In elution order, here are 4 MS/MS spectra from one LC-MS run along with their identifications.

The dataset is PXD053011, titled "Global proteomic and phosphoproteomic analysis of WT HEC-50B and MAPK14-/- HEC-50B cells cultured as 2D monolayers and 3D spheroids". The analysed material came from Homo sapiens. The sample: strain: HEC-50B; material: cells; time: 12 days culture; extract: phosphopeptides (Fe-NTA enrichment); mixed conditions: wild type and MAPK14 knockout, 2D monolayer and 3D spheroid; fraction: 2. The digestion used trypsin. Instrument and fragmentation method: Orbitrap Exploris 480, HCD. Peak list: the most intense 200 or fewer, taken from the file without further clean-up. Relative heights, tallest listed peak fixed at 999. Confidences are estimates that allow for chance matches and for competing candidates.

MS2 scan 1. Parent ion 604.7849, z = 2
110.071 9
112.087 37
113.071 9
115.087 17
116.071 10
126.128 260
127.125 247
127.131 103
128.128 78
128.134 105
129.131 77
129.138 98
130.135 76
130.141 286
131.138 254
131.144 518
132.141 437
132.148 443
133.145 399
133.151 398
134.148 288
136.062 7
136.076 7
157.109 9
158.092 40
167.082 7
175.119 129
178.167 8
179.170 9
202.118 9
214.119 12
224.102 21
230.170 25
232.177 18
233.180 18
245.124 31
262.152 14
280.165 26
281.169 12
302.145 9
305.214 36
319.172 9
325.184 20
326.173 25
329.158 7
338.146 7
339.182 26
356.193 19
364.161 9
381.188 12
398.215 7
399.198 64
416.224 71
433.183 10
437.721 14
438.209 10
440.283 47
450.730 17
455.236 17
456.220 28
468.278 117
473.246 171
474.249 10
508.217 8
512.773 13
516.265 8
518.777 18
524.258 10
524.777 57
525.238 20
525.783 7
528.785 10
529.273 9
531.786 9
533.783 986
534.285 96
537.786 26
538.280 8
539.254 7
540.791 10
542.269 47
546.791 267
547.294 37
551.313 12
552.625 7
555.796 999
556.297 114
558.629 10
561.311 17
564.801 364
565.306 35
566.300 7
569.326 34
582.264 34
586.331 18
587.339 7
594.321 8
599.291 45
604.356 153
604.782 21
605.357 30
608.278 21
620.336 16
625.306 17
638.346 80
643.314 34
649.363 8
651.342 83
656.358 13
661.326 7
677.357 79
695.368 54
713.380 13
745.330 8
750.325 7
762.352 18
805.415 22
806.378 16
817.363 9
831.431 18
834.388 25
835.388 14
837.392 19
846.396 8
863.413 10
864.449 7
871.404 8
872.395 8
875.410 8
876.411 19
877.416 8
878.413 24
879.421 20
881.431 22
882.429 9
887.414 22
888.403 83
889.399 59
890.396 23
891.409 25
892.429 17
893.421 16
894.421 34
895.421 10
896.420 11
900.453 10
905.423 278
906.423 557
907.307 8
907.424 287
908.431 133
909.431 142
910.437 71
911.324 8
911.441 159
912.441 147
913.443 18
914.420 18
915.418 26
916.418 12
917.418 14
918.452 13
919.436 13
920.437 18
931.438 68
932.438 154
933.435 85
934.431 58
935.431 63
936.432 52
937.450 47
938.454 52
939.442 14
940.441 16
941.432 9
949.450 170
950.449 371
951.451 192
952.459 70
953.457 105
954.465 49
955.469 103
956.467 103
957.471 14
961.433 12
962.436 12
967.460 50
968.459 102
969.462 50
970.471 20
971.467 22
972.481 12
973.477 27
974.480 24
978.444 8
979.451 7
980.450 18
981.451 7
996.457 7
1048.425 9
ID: (tmtpro)-YTS(ph)GPGSR
Conf.: confident, 99%
Ion assignments: {"175.119": "y1+", "262.152": "y2+", "319.172": "y3+", "416.224": "y4+", "473.246": "y5+", "468.278": "b1+", "569.326": "b2+", "157.109": "y1-H2O+", "158.092": "y1-NH3+", "245.124": "y2-NH3+", "302.145": "y3-NH3+", "398.215": "y4-H2O+", "399.198": "y4-NH3+", "455.236": "y5-H2O+", "456.220": "y5-NH3+", "542.269": "y6-H3PO4+", "643.314": "y7-H3PO4+", "551.313": "b2-H2O+", "638.346": "b3-H3PO4+", "695.368": "b4-H3PO4+", "872.395": "b5-H2O+", "440.283": "a1+", "555.796": "precursor-H3PO4++", "604.782": "precursor++", "112.087": "R-NH3 immonium", "136.076": "Y immonium", "305.214": "tag ion", "126.128": "reporter", "127.125": "reporter", "127.131": "reporter", "128.128": "reporter", "128.134": "reporter", "129.131": "reporter", "129.138": "reporter", "130.135": "reporter", "130.141": "reporter", "131.138": "reporter", "131.144": "reporter", "132.141": "reporter", "132.148": "reporter", "133.145": "reporter", "133.151": "reporter", "134.148": "reporter", "474.249": "y5+ isotope", "556.297": "precursor-H3PO4++ isotope"}

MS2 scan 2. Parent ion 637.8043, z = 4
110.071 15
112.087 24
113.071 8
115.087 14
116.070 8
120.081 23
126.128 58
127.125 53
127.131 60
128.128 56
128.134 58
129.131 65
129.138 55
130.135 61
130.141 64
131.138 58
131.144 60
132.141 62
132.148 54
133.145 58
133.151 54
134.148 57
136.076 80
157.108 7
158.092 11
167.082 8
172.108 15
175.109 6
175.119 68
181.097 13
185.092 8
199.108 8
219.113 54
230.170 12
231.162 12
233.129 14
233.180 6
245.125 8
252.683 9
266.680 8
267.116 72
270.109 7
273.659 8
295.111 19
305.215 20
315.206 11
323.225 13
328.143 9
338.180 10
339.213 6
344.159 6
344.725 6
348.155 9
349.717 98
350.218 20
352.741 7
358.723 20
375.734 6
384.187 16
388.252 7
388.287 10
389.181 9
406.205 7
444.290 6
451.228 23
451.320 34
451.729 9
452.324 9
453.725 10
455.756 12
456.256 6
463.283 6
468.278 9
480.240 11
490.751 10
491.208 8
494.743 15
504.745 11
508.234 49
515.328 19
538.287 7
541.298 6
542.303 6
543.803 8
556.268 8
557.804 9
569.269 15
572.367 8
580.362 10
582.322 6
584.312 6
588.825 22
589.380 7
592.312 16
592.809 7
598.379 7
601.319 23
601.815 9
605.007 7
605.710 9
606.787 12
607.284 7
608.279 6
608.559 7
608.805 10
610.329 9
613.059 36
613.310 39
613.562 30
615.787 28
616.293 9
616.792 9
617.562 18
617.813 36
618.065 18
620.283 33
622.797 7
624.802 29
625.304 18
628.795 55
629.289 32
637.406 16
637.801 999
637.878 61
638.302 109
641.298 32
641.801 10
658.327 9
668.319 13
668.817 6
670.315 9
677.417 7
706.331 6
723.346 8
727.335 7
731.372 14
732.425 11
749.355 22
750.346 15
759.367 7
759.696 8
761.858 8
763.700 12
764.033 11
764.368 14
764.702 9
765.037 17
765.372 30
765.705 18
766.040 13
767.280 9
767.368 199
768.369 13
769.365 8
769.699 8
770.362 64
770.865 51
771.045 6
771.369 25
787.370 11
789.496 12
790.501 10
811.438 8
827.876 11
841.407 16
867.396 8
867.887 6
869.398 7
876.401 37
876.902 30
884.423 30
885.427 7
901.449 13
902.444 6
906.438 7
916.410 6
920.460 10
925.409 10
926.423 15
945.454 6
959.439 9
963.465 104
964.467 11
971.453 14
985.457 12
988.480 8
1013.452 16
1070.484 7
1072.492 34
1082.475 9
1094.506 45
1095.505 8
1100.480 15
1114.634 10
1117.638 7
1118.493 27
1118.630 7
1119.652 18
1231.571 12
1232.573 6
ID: (tmtpro)-RAPS(ph)PDGFSPYSPEETNRR isolated at M+1
Conf.: confident, 99%
Ion assignments: {"175.119": "y1+", "273.659": "y4++", "338.180": "y5++", "901.449": "y7+", "451.228": "y7++", "988.480": "y8+", "494.743": "y8++", "624.802": "y10++", "668.319": "y11++", "770.362": "y13++", "827.876": "y14++", "876.401": "y15++", "231.162": "b1++", "266.680": "b2++", "315.206": "b3++", "504.745": "b6++", "606.787": "b8++", "157.108": "y1-H2O+", "158.092": "y1-NH3+", "658.327": "y5-NH3+", "787.370": "y6-NH3+", "884.423": "y7-NH3+", "971.453": "y8-NH3+", "1231.571": "y10-NH3+", "867.396": "y15-H2O++", "867.887": "y15-NH3++", "959.439": "y17-H3PO4++", "515.328": "b2-NH3+", "349.717": "b4-H3PO4++", "455.756": "b6-H3PO4++", "557.804": "b8-H3PO4++", "601.319": "b9-H3PO4++", "641.298": "b9-H2O++", "731.372": "b11-H3PO4++", "1100.480": "b17-NH3++", "613.059": "precursor-H3PO4++++", "270.109": "internal-PDG", "348.155": "internal-SPY", "389.181": "internal-GFSP", "727.335": "internal-PEETNR", "112.087": "R-NH3 immonium", "120.081": "F immonium", "136.076": "Y immonium", "305.215": "tag ion", "126.128": "reporter", "127.125": "reporter", "127.131": "reporter", "128.128": "reporter", "128.134": "reporter", "129.131": "reporter", "129.138": "reporter", "130.135": "reporter", "130.141": "reporter", "131.138": "reporter", "131.144": "reporter", "132.141": "reporter", "132.148": "reporter", "133.145": "reporter", "133.151": "reporter", "134.148": "reporter", "350.218": "b4-H3PO4++ isotope", "451.729": "y7++ isotope", "456.256": "b6-H3PO4++ isotope", "601.815": "b9-H3PO4++ isotope", "607.284": "b8++ isotope", "613.310": "precursor-H3PO4++++ isotope", "613.562": "precursor-H3PO4++++ 2nd isotope", "625.304": "y10++ isotope", "641.801": "b9-H2O++ isotope", "668.817": "y11++ isotope", "770.865": "y13++ isotope", "771.369": "y13++ 2nd isotope", "876.902": "y15++ isotope", "885.427": "y7-NH3+ isotope", "1232.573": "y10-NH3+ isotope"}

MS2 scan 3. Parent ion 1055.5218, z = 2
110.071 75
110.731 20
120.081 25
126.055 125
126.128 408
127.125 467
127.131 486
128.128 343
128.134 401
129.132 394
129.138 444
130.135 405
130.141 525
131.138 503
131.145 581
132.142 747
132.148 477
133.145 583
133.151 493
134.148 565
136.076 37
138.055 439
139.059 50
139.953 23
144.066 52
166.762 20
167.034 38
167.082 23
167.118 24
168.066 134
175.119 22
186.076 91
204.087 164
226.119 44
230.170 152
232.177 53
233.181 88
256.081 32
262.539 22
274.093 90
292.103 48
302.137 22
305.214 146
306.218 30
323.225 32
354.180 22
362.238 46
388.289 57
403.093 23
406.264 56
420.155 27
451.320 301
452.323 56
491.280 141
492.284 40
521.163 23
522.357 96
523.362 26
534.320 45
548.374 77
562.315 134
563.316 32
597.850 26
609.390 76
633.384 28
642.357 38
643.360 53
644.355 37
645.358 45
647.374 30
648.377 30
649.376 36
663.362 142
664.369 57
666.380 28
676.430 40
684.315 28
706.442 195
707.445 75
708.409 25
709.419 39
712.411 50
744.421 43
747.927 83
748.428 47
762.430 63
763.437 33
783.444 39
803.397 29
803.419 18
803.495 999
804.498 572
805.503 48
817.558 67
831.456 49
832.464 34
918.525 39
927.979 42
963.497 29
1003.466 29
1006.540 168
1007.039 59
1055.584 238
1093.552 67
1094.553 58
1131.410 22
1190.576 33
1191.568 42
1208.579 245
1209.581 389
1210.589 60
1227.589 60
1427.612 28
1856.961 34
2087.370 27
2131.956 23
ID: (tmtpro)-GEATVS(ph)FDDPPSAK(tmtpro) isolated at M+1
Conf.: confident, 99%
Ion assignments: {"451.320": "y1+", "522.357": "y2+", "609.390": "y3+", "706.442": "y4+", "803.495": "y5+", "918.525": "y6+", "362.238": "b1+", "491.280": "b2+", "562.315": "b3+", "663.362": "b4+", "762.430": "b5+", "645.358": "b4-H2O+", "744.421": "b5-H2O+", "831.456": "b6-H3PO4+", "1093.552": "b8-H3PO4+", "1208.579": "b9-H3PO4+", "534.320": "a3+", "302.137": "internal-EAT", "120.081": "F immonium", "305.214": "tag ion", "126.128": "reporter", "127.125": "reporter", "127.131": "reporter", "128.128": "reporter", "128.134": "reporter", "129.132": "reporter", "129.138": "reporter", "130.135": "reporter", "130.141": "reporter", "131.138": "reporter", "131.145": "reporter", "132.142": "reporter", "132.148": "reporter", "133.145": "reporter", "133.151": "reporter", "134.148": "reporter", "306.218": "tag ion isotope", "452.323": "y1+ isotope", "492.284": "b2+ isotope", "523.362": "y2+ isotope", "563.316": "b3+ isotope", "664.369": "b4+ isotope", "707.445": "y4+ isotope", "763.437": "b5+ isotope", "804.498": "y5+ isotope", "805.503": "y5+ 2nd isotope", "832.464": "b6-H3PO4+ isotope", "1094.553": "b8-H3PO4+ isotope", "1209.581": "b9-H3PO4+ isotope", "1210.589": "b9-H3PO4+ 2nd isotope"}

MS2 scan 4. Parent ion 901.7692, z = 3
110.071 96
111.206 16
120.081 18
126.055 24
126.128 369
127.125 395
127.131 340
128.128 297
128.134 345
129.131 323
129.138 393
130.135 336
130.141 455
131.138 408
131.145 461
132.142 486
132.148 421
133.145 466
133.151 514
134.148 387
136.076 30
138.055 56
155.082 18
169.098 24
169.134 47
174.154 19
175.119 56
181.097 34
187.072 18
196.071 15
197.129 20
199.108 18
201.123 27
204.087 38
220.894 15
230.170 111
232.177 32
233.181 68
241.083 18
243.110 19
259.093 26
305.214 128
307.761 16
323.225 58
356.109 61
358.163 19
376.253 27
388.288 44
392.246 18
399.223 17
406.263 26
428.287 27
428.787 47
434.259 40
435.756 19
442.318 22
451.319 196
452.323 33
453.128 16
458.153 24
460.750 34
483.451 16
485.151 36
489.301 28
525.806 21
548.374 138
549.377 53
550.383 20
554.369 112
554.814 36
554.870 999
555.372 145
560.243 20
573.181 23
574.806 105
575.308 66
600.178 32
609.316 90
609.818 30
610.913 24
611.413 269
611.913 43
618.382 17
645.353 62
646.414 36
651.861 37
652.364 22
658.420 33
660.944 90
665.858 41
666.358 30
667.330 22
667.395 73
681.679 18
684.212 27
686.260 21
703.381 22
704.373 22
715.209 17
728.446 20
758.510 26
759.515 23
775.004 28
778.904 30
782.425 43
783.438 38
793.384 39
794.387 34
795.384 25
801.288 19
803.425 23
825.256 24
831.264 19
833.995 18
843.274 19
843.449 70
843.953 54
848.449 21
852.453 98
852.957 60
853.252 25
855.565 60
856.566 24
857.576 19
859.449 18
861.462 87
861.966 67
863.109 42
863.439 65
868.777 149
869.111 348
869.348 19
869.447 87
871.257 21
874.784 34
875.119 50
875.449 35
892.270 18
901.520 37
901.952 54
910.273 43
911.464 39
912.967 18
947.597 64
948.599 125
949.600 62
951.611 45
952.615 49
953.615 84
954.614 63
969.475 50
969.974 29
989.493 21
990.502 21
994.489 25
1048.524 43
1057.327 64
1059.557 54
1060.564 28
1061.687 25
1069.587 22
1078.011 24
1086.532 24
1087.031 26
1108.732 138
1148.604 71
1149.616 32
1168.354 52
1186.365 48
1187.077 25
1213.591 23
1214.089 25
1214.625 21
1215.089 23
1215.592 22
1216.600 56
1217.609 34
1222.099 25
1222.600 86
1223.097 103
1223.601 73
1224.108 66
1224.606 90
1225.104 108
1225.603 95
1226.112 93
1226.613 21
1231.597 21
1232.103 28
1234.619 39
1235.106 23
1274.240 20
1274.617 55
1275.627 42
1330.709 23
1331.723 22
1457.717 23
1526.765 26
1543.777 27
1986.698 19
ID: (tmtpro)-EC(cam)LGRLDS(ph)LPEHEDSEK(tmtpro) isolated at M+1
Conf.: confident, 99%
Ion assignments: {"451.319": "y1+", "667.395": "y3+", "782.425": "y4+", "911.464": "y5+", "1048.524": "y6+", "1274.617": "y8+", "434.259": "b1+", "460.750": "b5++", "1148.604": "b7+", "574.806": "b7++", "609.316": "b8-H3PO4++", "1330.709": "b9-H3PO4+", "665.858": "b9-H3PO4++", "778.904": "b11-H3PO4++", "969.475": "b14-H3PO4++", "406.263": "a1+", "868.777": "precursor-H3PO4+++", "110.071": "H immonium", "305.214": "tag ion", "126.128": "reporter", "127.125": "reporter", "127.131": "reporter", "128.128": "reporter", "128.134": "reporter", "129.131": "reporter", "129.138": "reporter", "130.135": "reporter", "130.141": "reporter", "131.138": "reporter", "131.145": "reporter", "132.142": "reporter", "132.148": "reporter", "133.145": "reporter", "133.151": "reporter", "134.148": "reporter", "452.323": "y1+ isotope", "575.308": "b7++ isotope", "609.818": "b8-H3PO4++ isotope", "666.358": "b9-H3PO4++ isotope", "869.111": "precursor-H3PO4+++ isotope", "869.447": "precursor-H3PO4+++ 2nd isotope", "969.974": "b14-H3PO4++ isotope", "1149.616": "b7+ isotope", "1275.627": "y8+ isotope", "1331.723": "b9-H3PO4+ isotope"}